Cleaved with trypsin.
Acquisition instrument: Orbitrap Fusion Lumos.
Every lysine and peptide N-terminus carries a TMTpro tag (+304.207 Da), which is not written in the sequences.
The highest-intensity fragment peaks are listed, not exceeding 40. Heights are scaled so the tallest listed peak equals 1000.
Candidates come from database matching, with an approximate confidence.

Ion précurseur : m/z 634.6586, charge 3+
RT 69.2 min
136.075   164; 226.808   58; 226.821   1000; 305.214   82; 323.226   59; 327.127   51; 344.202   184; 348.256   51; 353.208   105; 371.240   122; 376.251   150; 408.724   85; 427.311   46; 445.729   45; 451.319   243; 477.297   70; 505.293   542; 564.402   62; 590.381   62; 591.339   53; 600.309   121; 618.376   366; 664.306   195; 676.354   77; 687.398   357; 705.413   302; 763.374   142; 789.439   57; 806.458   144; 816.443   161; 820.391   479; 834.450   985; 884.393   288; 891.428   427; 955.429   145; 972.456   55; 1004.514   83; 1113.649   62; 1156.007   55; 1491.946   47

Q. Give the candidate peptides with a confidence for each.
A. AELSELAGYNDM[Oxidation]IR
Posterior probability: 99%

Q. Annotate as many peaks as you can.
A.
  136.08 imm(Y)
  305.21 cleaved tag
  348.26 a1
  371.24 y3-CH4SO
  376.25 b1
  477.30 a2
  505.29 b2
  590.38 a3
  600.31 y5-CH4SO
  618.38 b3
  664.31 y5
  687.40 b4-H2O
  705.41 b4
  763.37 y6-CH4SO
  806.46 a5
  816.44 b5-H2O
  820.39 y7-CH4SO
  834.45 b5
  884.39 y7
  891.43 y8-CH4SO
  955.43 y8
  1004.51 y9-CH4SO

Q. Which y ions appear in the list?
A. y5, y7 and y8.